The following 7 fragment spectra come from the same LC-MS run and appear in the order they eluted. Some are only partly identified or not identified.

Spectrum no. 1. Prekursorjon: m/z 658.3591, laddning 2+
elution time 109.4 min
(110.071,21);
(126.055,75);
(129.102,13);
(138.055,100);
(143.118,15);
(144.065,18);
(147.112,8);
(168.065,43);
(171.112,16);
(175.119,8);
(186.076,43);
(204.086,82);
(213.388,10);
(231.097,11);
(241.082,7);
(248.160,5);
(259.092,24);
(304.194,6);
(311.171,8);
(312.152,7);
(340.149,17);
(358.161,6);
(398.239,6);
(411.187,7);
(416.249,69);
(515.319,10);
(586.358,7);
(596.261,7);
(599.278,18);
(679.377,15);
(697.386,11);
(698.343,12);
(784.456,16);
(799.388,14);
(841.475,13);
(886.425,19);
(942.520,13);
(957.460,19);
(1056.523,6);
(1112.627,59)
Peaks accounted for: 147.112 (y1 +K); 248.160 (y2 +T); 416.249 (y4 +PA); 515.319 (y5 +V); 586.358 (y6 +A); 784.456 (y8 +PT); 841.475 (y9 +G); 942.520 (y10 +T); 171.112 (b2 +GL); 697.386 (b8); 129.102 (y1-H2O); 398.239 (y4-H2O); 311.171 (b4-H2O); 679.377 (b8-H2O); 143.118 (a2); 138.055 (HexNAc fragment oxonium); 144.065 (HexNAc fragment oxonium); 168.065 (HexNAc-2H2O oxonium); 186.076 (HexNAc-H2O oxonium); 204.086 (HexNAc oxonium); 1112.627 (Y0)
Best candidate: GLTGPTAVPATK with O-linked sugar of composition HexNAc1 (+203.079 Da) (unlocalised), probability 0.90

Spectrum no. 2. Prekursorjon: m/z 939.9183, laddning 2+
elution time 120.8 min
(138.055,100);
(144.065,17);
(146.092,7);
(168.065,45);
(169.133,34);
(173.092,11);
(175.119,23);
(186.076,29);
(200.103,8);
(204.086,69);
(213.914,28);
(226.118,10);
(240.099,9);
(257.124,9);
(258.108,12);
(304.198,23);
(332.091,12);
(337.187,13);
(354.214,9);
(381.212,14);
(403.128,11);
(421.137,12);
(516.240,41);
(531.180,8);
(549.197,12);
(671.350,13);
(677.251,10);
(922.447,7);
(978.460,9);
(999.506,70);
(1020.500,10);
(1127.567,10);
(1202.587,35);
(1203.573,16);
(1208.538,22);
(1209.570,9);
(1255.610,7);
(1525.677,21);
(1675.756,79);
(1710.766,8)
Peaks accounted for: -
Best candidate: unidentified

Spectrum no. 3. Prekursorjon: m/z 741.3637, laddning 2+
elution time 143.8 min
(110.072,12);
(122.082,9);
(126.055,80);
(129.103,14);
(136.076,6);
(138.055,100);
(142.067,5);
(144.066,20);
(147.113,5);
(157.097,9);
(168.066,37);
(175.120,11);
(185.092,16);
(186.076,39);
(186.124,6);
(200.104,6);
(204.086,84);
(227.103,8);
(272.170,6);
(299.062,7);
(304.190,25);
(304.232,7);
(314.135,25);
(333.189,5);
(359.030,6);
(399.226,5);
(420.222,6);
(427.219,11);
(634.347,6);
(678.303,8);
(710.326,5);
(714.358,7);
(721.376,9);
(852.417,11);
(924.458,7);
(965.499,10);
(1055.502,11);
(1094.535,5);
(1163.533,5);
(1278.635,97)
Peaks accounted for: 175.120 (y1 +R); 333.189 (y3 +GT); 420.222 (y4 +S); 634.347 (y6 +TI); 721.376 (y7 +S); 852.417 (y8 +M); 965.499 (y9 +I); 1094.535 (y10 +E); 185.092 (b2 +SP); 314.135 (b3 +E); 427.219 (b4 +I); 157.097 (a2); 399.226 (a4); 138.055 (HexNAc fragment oxonium); 144.066 (HexNAc fragment oxonium); 168.066 (HexNAc-2H2O oxonium); 186.076 (HexNAc-H2O oxonium); 204.086 (HexNAc oxonium); 1278.635 (Y0); 227.103 (PE internal)
Best candidate: SPEIMSTISGTR with O-linked sugar of composition HexNAc1 (+203.079 Da) (unlocalised), probability 0.90

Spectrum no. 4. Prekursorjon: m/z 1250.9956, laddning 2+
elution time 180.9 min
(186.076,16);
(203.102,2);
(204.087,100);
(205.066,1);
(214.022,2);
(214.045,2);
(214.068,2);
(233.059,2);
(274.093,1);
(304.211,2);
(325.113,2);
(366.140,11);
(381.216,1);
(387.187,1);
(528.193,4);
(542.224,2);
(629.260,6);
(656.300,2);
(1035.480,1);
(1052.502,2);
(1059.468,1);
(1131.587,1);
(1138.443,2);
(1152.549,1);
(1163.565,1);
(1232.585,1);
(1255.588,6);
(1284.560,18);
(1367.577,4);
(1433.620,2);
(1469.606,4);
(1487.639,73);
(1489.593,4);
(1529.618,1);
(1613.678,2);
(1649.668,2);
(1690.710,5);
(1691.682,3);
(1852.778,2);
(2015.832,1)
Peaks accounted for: 381.216 (y3 +YAK); 542.224 (y4 +C[Carboxymethyl]); 629.260 (y5 +S); 1052.502 (y9); 233.059 (b2 +C[Carboxymethyl]A); 656.300 (b6); 1138.443 (b10); 1035.480 (y9-NH3); 205.066 (a2); 186.076 (HexNAc-H2O oxonium); 204.087 (HexNAc oxonium); 366.140 (HexHexNAc oxonium); 528.193 (Hex2HexNAc oxonium); 1284.560 (Y0); 1487.639 (Y1); 1690.710 (Y2); 1852.778 (Y3)
Best candidate: C[Carboxymethyl]APVN[Glycan:HexNAc2Hex5]ISC[Carboxymethyl]YAK, probability 0.90
Chemical formula: C100H161N15O54S2
Error: +0.5 ppm
Share of listed intensity explained: 83%

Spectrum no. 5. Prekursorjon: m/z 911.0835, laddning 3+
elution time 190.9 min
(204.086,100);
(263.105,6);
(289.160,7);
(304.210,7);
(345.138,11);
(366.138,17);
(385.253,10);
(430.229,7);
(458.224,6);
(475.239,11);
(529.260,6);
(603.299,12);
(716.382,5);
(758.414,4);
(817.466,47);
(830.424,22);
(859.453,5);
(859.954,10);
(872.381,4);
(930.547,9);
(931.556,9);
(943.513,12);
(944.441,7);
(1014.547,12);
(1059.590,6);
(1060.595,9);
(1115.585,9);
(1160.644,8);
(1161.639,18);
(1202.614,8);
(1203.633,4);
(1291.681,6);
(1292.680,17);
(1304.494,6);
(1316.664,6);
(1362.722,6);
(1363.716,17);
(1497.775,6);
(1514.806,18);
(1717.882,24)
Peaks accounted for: 289.160 (y2 +NR); 475.239 (y3 +W); 603.299 (y4 +Q); 716.382 (y5 +L); 830.424 (y6 +N); 943.513 (y7 +I); 1014.547 (y8 +A); 1115.585 (y9 +T); 1202.614 (y10 +S); 1316.664 (y11 +N); 204.086 (HexNAc oxonium); 366.138 (HexHexNAc oxonium); 859.453 (Y1++); 1514.806 (Y0); 1717.882 (Y1)
Best candidate: VVN[Glycan:HexNAc2Hex5]STAINLQWNR, probability 0.90
Chemical formula: C112H183N23O55
Error: +2.1 ppm
Share of listed intensity explained: 52%

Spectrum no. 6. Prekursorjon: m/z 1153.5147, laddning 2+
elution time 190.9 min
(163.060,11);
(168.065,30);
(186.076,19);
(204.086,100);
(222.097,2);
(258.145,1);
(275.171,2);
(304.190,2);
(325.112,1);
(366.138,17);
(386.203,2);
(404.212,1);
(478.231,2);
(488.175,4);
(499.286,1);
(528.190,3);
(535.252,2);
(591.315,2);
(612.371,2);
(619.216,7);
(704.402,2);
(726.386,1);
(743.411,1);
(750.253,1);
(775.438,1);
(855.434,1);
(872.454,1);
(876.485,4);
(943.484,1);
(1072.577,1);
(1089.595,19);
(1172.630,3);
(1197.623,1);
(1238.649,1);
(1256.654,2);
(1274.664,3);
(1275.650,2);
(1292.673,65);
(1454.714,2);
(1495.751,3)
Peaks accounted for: 478.231 (y4); 591.315 (y5 +L); 704.402 (y6 +L); 775.438 (y7 +A); 876.485 (y8 +T); 386.203 (b4); 499.286 (b5 +L); 612.371 (b6 +L); 743.411 (b7 +M); 872.454 (b8 +E); 943.484 (b9 +A); 726.386 (b7-NH3); 855.434 (b8-NH3); 168.065 (HexNAc-2H2O oxonium); 186.076 (HexNAc-H2O oxonium); 204.086 (HexNAc oxonium); 366.138 (HexHexNAc oxonium); 528.190 (Hex2HexNAc oxonium); 1089.595 (Y0); 1292.673 (Y1); 1495.751 (Y2)
Best candidate: N[Glycan:HexNAc2Hex5]VTALLMEAK, probability 0.90
Chemical formula: C93H160N14O50S
Error: +0.9 ppm
Share of listed intensity explained: 85%

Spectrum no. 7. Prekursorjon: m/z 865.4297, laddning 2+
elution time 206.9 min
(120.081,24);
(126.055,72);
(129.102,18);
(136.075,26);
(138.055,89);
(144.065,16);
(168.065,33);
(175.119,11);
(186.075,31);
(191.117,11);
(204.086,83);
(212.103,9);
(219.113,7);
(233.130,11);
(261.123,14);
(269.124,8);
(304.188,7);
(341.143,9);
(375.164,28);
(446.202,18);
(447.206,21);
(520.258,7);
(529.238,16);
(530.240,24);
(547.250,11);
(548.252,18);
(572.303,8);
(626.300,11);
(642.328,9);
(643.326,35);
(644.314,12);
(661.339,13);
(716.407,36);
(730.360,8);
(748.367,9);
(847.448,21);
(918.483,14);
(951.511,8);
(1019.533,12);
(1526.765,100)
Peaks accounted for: 175.119 (y1 +R); 716.407 (y6); 847.448 (y7 +M); 918.483 (y8 +A); 1019.533 (y9 +T); 219.113 (b2 +AF); 191.117 (a2); 138.055 (HexNAc fragment oxonium); 144.065 (HexNAc fragment oxonium); 168.065 (HexNAc-2H2O oxonium); 186.075 (HexNAc-H2O oxonium); 204.086 (HexNAc oxonium); 1526.765 (Y0); 447.206 (AMPF internal); 120.081 (imm F)
Best candidate: AFSTTTAMPFSPLR, carrying O-linked sugar of composition HexNAc1 (+203.079 Da) at an undetermined site, probability 0.90

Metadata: The study's record names Callithrix jacchus and Mus musculus. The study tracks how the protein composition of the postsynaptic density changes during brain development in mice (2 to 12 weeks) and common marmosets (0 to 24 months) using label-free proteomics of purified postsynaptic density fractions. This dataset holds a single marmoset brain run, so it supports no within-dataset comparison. Digestion of the proteins employed trypsin. Precursors were fragmented using HCD; instrument: Q Exactive HF-X.